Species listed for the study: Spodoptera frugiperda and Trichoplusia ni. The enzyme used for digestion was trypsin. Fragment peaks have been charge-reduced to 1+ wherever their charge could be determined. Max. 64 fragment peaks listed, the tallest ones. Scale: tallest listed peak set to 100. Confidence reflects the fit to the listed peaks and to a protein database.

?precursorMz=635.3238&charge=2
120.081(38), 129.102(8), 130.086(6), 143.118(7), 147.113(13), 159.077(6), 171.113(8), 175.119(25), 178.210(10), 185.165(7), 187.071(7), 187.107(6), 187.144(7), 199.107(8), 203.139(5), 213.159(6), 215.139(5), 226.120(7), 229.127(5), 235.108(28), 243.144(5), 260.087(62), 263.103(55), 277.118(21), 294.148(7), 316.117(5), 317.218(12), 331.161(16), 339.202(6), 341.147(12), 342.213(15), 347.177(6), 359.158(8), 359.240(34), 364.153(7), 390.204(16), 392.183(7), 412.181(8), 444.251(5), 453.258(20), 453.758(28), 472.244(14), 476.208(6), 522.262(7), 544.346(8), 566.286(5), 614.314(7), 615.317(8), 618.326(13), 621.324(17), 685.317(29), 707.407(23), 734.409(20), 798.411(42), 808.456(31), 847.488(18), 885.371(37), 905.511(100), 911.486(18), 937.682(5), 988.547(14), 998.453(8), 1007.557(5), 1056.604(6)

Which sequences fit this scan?
SGDVLIYDIM[Oxidation]K
Conf.: 0.99
Next best: none

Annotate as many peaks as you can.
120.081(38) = none, 129.102(8) = y1-H2O, 130.086(6) = y1-NH3, 143.118(7) = none, 147.113(13) = y1, 159.077(6) = none, 171.113(8) = none, 175.119(25) = none, 178.210(10) = none, 185.165(7) = none, 187.071(7) = none, 187.107(6) = none, 187.144(7) = none, 199.107(8) = none, 203.139(5) = none, 213.159(6) = none, 215.139(5) = none, 226.120(7) = none, 229.127(5) = none, 235.108(28) = none, 243.144(5) = none, 260.087(62) = b3, 263.103(55) = none, 277.118(21) = y2-NH3, 294.148(7) = y2, 316.117(5) = none, 317.218(12) = none, 331.161(16) = a4, 339.202(6) = none, 341.147(12) = b4-H2O, 342.213(15) = none, 347.177(6) = none, 359.158(8) = b4, 359.240(34) = none, 364.153(7) = none, 390.204(16) = y3-NH3, 392.183(7) = IYD internal, 412.181(8) = none, 444.251(5) = none, 453.258(20) = none, 453.758(28) = none, 472.244(14) = b5, 476.208(6) = none, 522.262(7) = y4, 544.346(8) = none, 566.286(5) = none, 614.314(7) = none, 615.317(8) = none, 618.326(13) = none, 621.324(17) = y5-CH4SO, 685.317(29) = y5, 707.407(23) = none, 734.409(20) = y6-CH4SO, 798.411(42) = y6, 808.456(31) = none, 847.488(18) = y7-CH4SO, 885.371(37) = none, 905.511(100) = none, 911.486(18) = y7, 937.682(5) = none, 988.547(14) = none, 998.453(8) = none, 1007.557(5) = none, 1056.604(6) = none

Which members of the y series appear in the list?
y1, y2, y4, y5, y6 and y7.